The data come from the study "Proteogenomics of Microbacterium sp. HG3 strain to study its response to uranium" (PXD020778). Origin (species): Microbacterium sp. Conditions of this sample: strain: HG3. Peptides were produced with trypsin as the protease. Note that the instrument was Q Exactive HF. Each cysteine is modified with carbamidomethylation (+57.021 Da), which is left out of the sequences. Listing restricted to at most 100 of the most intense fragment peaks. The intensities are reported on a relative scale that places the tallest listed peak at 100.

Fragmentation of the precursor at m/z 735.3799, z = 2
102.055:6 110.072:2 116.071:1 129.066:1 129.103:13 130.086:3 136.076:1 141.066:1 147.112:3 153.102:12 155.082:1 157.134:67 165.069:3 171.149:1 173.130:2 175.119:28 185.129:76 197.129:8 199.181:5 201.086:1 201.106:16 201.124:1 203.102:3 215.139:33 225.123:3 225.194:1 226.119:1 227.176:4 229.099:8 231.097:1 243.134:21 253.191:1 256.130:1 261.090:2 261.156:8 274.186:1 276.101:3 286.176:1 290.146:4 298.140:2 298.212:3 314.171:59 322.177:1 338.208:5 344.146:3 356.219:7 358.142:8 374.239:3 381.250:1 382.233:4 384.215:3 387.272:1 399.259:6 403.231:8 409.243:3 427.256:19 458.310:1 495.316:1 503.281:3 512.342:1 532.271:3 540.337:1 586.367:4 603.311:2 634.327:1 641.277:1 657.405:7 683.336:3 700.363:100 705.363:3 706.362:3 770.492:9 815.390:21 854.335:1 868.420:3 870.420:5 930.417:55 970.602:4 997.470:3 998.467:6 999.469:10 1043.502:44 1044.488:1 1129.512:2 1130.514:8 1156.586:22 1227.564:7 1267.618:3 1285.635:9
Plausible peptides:
1. ALELLDDPAELDR (confidence 0.99)
Modifications: none | Elemental formula: C63H104N16O24 | Share of listed intensity explained: 68% | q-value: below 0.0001 | Neutral mass: 1468.745 Da
Fragment matches:
ion	m/z
Imm-E	102.055
a2+	157.134
y1+	175.119
b2+	185.129
int. LL-CO	199.181
int. AE	201.086
int. LL	227.176
a3+	286.176
y2+	290.146
int. PAE	298.140
b3+	314.171
int. LEL-H2O	338.208
int. LDD	344.146
int. LEL	356.219
a4+	399.259
y3+	403.231
b4-H2O+	409.243
b4+	427.256
a5+	512.342
y4+	532.271
b5+	540.337
y5+	603.311
y6-NH3+	683.336
y6+	700.363
y7+	815.390
y8+	930.417
y9+	1043.502
y10+	1156.586
y11-H2O+	1267.618
y11+	1285.635
Probably mixed in: ELPMEYAMELNK/2 at m/z 734.35, with y1+ 147.112, b2+ 243.134, y2+ 261.156, y3+ 374.239, y4+ 503.281, y5+ 634.327, y6+ 705.363, y7+ 868.420, y8+ 997.470